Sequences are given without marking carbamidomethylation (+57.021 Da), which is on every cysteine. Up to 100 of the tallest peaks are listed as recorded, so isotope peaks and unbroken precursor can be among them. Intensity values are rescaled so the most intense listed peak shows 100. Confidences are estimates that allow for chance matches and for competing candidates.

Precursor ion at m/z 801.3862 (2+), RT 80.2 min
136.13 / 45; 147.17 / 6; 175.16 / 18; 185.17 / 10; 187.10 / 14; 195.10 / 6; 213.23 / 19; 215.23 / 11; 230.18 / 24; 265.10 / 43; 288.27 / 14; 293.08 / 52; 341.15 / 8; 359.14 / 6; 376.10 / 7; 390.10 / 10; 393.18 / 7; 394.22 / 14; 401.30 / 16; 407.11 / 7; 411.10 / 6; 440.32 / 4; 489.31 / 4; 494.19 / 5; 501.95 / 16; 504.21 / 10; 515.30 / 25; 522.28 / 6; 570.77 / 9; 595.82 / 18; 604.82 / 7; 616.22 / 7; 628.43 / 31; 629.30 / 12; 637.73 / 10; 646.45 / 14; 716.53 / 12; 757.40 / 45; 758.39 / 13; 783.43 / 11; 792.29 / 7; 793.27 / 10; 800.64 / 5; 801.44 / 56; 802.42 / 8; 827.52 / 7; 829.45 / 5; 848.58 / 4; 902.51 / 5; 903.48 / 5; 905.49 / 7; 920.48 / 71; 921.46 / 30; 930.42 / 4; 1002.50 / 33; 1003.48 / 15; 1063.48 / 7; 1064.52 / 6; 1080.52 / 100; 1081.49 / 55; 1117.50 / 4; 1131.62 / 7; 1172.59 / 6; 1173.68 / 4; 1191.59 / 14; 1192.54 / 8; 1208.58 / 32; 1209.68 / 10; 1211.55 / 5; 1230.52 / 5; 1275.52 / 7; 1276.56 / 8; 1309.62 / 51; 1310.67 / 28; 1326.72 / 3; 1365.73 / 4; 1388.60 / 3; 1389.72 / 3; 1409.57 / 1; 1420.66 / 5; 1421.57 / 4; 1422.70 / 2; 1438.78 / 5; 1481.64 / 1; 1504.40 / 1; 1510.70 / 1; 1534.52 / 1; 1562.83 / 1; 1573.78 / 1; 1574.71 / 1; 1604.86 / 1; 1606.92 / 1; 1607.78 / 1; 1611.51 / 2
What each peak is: y1 (175.16); a2 (265.10); y2 (288.27); b2 (293.08); b3-H2O (376.10); b3 (394.22); y3 (401.30); a4 (494.19); b4-H2O (504.21); y4 (515.30); b4 (522.28); y9-H2O++ (595.82); y9++ (604.82); y5 (628.43); y5 iso1 (629.30); y10-H2O++ (646.45); y6 (757.40); y6 iso1 (758.39); prec-H2O++ (792.29); y7-H2O (902.51); y7-NH3 (903.48); y7 (920.48); y7 iso1 (921.46); y8-NH3 (1063.48); y8-NH3 iso1 (1064.52); y8 (1080.52); y8 iso1 (1081.49); y9-NH3 (1191.59); y9-NH3 iso1 (1192.54); y9 (1208.58); y9 iso1 (1209.68); y10 (1309.62); y10 iso1 (1310.67); b11-H2O (1409.57); y11-H2O (1420.66); y11 (1438.78)
Hits:
  YETQCYELNLIR	0.99
Modifications: only the fixed ones
Molecular formula: C70H108N18O23S
Calculated monoisotopic mass: 1600.7555 Da
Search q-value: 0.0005
Taxon: Danio rerio
Neutral mass: 1600.758 Da

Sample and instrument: The sample analysed here came from Danio rerio. Recorded for this sample: material: extracellular vesicles. Digestion enzyme: trypsin. Acquisition: HCD on LTQ Orbitrap. Fragment m/z values are accurate only to about 0.5.